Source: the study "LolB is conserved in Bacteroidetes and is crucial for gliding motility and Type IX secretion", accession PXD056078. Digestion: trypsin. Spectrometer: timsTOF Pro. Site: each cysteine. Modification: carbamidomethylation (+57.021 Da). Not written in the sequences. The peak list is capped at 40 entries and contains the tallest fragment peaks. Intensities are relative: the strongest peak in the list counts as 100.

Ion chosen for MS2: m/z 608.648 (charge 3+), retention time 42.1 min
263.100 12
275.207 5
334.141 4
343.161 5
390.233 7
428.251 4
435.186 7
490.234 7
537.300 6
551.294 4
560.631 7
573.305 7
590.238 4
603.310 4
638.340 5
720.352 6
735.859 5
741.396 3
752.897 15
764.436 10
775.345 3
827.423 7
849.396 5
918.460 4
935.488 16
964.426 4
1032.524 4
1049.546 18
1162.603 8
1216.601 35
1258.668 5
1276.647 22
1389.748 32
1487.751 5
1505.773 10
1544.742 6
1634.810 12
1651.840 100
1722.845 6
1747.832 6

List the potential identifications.
TAFDINLNGNNLFDKK, probability 0.99

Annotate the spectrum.
263.10 is internal FD, 275.21 is y(2), 334.14 is internal AFD, 343.16 is internal DIN, 390.23 is y(3), 435.19 is b(4), 537.30 is y(4), 573.31 is y(10)-NH3++, 752.90 is y(13)++, 764.44 is y(6), 918.46 is y(8)-NH3, 935.49 is y(8), 1032.52 is y(9)-NH3, 1049.55 is y(9), 1162.60 is y(10), 1258.67 is y(11)-H2O, 1276.65 is y(11), 1389.75 is y(12), 1487.75 is y(13)-NH3, 1634.81 is y(14)-NH3, 1651.84 is y(14)

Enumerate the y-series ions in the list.
y2, y3, y4, y6, y8, y9, y10, y11, y12, y13 and y14.

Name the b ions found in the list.
b4.